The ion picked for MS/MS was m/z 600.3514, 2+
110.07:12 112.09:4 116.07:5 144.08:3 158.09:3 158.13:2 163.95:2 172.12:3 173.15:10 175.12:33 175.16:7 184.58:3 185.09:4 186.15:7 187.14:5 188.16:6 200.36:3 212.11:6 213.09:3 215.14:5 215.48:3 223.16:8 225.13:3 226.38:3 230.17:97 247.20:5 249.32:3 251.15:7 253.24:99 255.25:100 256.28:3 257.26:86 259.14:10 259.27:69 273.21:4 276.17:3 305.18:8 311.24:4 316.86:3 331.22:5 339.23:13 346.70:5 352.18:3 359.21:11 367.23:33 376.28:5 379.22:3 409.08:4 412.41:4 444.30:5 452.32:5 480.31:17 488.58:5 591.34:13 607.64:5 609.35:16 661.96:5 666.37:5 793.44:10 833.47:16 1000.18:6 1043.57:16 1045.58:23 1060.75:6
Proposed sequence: [+229.1629]-HIETTLTR
How sure: highly likely
PTMs: a TMT 6/10/11-plex tag on the N-terminus; Molecular formula: C49[13C]4H91N14[15N]O16; Calculated monoisotopic mass: 1198.6873 Da; Precursor mass error: +0.8 ppm; Share of listed intensity explained: 33%; Cleavages seen: 5 of 7; Measured neutral mass: 1198.688 Da
Peak assignments: 110.07 imm. H, 112.09 imm. R-NH3, 158.09 y1-NH3, 175.12 y1, 230.17 intact tag, 259.14 y2-NH3, 276.17 y2, 339.23 a1, 346.70 b4-H2O^2, 367.23 b1, 452.32 a2, 480.31 b2, 591.34 y5, 609.35 b3, 793.44 b5-H2O, 833.47 y7

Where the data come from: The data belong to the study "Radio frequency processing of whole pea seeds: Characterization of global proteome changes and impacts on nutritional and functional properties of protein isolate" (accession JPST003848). Source organism: Lathyrus oleraceus subsp. oleraceus. Sample conditions: material: seed protein isolate. For digestion, trypsin was used. Which instrument? Q Exactive.